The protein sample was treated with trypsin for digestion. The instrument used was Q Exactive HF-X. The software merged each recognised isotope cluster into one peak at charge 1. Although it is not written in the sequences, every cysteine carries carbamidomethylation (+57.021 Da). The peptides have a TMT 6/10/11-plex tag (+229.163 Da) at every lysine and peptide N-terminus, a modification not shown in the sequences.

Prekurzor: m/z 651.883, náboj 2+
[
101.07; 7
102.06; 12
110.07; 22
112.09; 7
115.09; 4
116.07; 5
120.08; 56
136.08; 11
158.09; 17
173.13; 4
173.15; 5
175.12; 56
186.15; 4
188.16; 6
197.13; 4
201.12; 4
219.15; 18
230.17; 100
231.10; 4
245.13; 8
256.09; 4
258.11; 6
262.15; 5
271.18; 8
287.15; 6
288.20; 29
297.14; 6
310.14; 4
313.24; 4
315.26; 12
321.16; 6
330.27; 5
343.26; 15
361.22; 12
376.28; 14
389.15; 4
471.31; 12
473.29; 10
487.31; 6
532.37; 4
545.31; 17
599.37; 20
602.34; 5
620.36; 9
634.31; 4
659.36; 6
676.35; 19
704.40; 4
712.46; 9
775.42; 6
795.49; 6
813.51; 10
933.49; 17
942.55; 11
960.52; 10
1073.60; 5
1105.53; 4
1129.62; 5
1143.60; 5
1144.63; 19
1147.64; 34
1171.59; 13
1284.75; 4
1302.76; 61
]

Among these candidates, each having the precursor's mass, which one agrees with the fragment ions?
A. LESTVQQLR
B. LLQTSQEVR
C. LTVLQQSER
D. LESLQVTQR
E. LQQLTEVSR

E fits best. Per candidate, the matched b and y ions number 4 for A, 3 for B, 3 for C, 3 for D and 11 for E.

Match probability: 0.99
Ion assignments: 175.12 y1, 262.15 y2, 361.22 y3, 704.40 y6, 960.52 y8, 343.26 b1, 471.31 b2, 599.37 b3, 712.46 b4, 813.51 b5, 942.55 b6, 158.09 y1-NH3, 245.13 y2-NH3, 287.15 y5-H2O++, 795.49 b5-H2O, 315.26 a1, 1302.76 p, 101.07 Imm-Q, 102.06 Imm-E, 112.09 Imm-R-NH3, 230.17 whole tag